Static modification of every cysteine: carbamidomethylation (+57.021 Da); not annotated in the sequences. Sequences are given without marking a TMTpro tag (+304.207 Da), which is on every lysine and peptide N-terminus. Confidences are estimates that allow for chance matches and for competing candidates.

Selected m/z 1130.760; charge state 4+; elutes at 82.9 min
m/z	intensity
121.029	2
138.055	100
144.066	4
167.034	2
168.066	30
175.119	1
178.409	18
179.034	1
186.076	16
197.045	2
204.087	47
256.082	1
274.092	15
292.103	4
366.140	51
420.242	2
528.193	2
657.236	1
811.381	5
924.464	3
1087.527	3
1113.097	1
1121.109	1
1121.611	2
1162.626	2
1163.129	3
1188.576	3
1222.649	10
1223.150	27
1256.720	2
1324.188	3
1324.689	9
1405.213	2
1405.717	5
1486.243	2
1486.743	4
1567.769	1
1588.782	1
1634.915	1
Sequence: DFEDLYTPVN(HexNAc5Hex6NeuAc1)GSIVIVR
Confidence: 90%
Runners-up: n/a
Modified residues: an N-glycan of composition HexNAc5Hex6NeuAc1 on N10
Elemental formula: C183[13C]7H304N28[15N]2O94
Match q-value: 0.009
Taxon: Homo sapiens
Precursor neutral mass: 4519.011 Da
Peak identities:
oxonium HexNAc fragment	138.055
oxonium HexNAc fragment	144.066
oxonium HexNAc-2H2O	168.066
y1+	175.119
oxonium HexNAc-H2O	186.076
oxonium HexNAc	204.087
oxonium NeuAc-H2O	274.092
oxonium NeuAc	292.103
oxonium HexHexNAc	366.140
b1+	420.242
oxonium Hex2HexNAc	528.193
oxonium HexHexNAcNeuAc	657.236
b4+	811.381
b5+	924.464
b6+	1087.527
Y0++	1121.109
Y0++ 13C	1121.611
b7+	1188.576
Y1++	1222.649
Y1++ 13C	1223.150
Y2++	1324.188
Y2++ 13C	1324.689
Y3++	1405.213
Y3++ 13C	1405.717
Y4++	1486.243
Y4++ 13C	1486.743

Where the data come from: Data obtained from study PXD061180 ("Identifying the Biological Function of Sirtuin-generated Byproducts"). The biological source of the sample is Homo sapiens. The study asks whether O-acetyl-ADP-ribose, a byproduct of sirtuin deacetylation, and related metabolites bind proteins. HCT116 cell lysates were treated with water or each metabolite, heated over a temperature gradient, and the soluble proteome was quantified in one TMTpro multiplex using a proteome integral solubility (PISA) assay. The runs are basic reversed-phase fractions of that single multiplex. Experimental condition: strain: HCT116; material: cell lysate; extract: soluble fraction after 48-58 °C heat gradient; multiplexed treatments: water control, O-acetyl-ADP-ribose, ADP-ribose, nicotinamide, NAD, AMP (1 mM each). The digest was prepared with trypsin. Data were collected with HCD fragmentation on Orbitrap Fusion Lumos.